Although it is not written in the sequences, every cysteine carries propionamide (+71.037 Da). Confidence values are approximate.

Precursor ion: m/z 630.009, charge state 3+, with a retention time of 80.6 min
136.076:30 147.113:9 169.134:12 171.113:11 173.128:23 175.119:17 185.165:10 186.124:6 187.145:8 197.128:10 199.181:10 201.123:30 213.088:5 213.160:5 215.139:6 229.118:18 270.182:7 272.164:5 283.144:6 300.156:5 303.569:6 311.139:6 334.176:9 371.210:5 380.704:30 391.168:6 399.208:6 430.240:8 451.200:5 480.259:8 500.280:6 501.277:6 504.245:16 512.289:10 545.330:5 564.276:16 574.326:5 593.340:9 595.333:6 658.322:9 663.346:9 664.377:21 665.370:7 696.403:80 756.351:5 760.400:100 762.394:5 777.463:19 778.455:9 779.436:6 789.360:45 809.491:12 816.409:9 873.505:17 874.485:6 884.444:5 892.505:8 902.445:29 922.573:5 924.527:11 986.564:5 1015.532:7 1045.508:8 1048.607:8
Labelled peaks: 175.119 (y1), 451.200 (y3), 564.276 (y4), 663.346 (y5), 760.400 (y6), 380.704 (y6^2+), 986.564 (y8), 215.139 (b2), 504.245 (b5), 658.322 (b7), 789.360 (b8), 902.445 (b9), 1015.532 (b10), 500.280 (y4-64), 696.403 (y6-64), 809.491 (y7-64), 922.573 (y8-64), 197.128 (b2-18), 884.444 (b9-18), 187.145 (a2), 334.176 (a3), 512.289 (int PGMIL)
Suggested sequence: ITM[Oxidation]AAPGMILLPVLM[Oxidation]ER, probability 0.98
Theoretical neutral mass: 1887.0032 Da | Intensity explained: 52% | Protein match: Sideroflexin-2 (SFXN2, Q5EA43) | Residues: 233-249 | Protein's organism: Bos taurus | Precursor neutral mass: 1887.005 Da | Order not fixed by the main ion series: I1-T2, M3-A5, P6-G7, M15-E16
Probably mixed in: LGYFLALTGFR (2+), giving 171.113 (b2), 480.259 (y4), 593.340 (y5), 664.377 (y6), 777.463 (y7), 924.527 (y8)

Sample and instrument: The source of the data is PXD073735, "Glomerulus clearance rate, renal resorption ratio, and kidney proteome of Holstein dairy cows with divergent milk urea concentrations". Source organism: Bos taurus. Recorded for this sample: strain: German Holstein; material: kidney cortex and medulla; medium: total mixed ration, 15% crude protein. Enzymatic digestion was performed using trypsin. Measured on Q Exactive HF.